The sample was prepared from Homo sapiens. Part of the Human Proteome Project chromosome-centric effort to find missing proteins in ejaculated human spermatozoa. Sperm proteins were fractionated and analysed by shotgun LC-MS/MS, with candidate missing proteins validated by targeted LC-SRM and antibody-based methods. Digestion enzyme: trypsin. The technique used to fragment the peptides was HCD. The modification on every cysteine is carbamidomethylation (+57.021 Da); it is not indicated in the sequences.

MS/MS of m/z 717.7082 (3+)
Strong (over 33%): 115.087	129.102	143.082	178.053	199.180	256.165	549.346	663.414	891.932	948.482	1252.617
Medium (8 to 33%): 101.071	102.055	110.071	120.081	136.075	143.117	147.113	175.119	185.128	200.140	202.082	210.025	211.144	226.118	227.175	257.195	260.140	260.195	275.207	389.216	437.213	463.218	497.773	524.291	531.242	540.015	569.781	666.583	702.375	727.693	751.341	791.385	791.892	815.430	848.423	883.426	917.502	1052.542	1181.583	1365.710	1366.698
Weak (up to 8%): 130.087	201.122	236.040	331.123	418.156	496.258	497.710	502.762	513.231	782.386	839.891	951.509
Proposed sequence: AALLSNSELAETCQPYKKK
Reliability: confident
Other possibilities: -
Modified residues: only the fixed ones; Molecular formula: C93H155N25O31S; Calculated monoisotopic mass: 2150.1042 Da; Precursor mass error: -0.6 ppm; Matched intensity: 67%; Bond coverage: 13 of 18; Species: Homo sapiens; Precursor neutral mass: 2150.103 Da; Order not shown by the fragments: S7-E8, C13-Q14, P15-K17
Fragment ions: imm Q 101.071, imm E 102.055, a2 115.087, y1-18 129.102, y1-17 130.087, imm Y 136.075, b2 143.082, y1 147.113, internal AL 185.128, internal LL-28 199.180, internal LS 201.122, internal SN 202.082, internal QP 226.118, internal LL 227.175, b3 256.165, y2-18 257.195, y2 275.207, internal NSE 331.123, internal PYK 389.216, internal SNSE 418.156, y4-17 549.346, y5 663.414, y13-18^2 782.386, y13^2 791.385, y13^2+i 791.892, y14^2 848.423, y15-17^2 883.426, y15^2 891.932, y16^2 948.482, y7 951.509, y8 1052.542, y9 1181.583, y10 1252.617, y11 1365.710